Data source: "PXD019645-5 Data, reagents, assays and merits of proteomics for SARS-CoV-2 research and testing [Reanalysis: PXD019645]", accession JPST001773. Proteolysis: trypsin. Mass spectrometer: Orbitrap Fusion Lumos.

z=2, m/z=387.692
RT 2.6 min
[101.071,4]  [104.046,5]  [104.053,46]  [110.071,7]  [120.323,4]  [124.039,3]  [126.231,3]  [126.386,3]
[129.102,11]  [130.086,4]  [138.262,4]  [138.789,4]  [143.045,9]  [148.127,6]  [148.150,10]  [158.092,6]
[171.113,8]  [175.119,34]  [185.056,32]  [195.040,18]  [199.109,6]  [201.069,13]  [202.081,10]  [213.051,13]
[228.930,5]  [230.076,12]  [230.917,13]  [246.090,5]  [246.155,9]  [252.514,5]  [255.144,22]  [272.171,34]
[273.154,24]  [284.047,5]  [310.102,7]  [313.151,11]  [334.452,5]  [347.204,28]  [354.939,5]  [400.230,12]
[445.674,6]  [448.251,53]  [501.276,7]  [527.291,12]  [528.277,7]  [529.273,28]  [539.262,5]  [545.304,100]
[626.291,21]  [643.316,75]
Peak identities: 158.092 y1-NH3; 171.113 internal PT-CO; 175.119 y1; 199.109 internal PT; 202.081 a2; 213.051 b2-NH3; 230.076 b2; 246.155 y2; 273.154 y5^2; 310.102 b3-NH3; 313.151 internal NPT; 347.204 y3; 448.251 y4; 527.291 y5-H2O; 528.277 y5-NH3; 545.304 y5
Match: DNPTTAR, 0.98
Modifications: none; Share of listed intensity explained: 44%; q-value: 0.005; Precursor neutral mass: 773.369 Da